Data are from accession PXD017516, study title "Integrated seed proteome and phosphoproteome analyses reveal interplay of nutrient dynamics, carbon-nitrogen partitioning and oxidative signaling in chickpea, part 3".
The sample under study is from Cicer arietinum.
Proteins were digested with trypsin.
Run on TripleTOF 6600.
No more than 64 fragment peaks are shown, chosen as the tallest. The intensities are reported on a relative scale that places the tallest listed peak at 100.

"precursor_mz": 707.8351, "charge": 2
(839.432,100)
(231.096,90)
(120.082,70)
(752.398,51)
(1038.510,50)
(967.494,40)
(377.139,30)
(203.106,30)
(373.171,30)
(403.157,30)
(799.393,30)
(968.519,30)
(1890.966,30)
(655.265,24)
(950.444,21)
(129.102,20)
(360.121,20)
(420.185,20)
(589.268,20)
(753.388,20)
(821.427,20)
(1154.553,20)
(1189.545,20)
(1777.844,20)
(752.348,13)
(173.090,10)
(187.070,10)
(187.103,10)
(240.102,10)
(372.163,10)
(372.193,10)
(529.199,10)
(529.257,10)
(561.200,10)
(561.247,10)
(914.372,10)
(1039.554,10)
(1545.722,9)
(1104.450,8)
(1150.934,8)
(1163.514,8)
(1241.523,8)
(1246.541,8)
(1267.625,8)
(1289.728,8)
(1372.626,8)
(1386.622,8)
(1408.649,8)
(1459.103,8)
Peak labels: y7 (752.398), y8 (839.432), y9 (967.494), y10 (1038.510), b3 (377.139), y1-H2O (129.102), y8-H2O (821.427), y9-NH3 (950.444), b3-NH3 (360.121), imm. F (120.082)
Suggested sequence: FNDAQSGYSNAIK, probability 0.90
Precursor mass error: +2.3 ppm
Share of listed intensity explained: 39%
Backbone bonds with an ion: 4 of 12
Source protein: Acidic endochitinase (P36908)
Protein positions: 278-290
Measured neutral mass: 1413.656 Da
Residues whose order the peaks leave open: F1-D3, G7-K13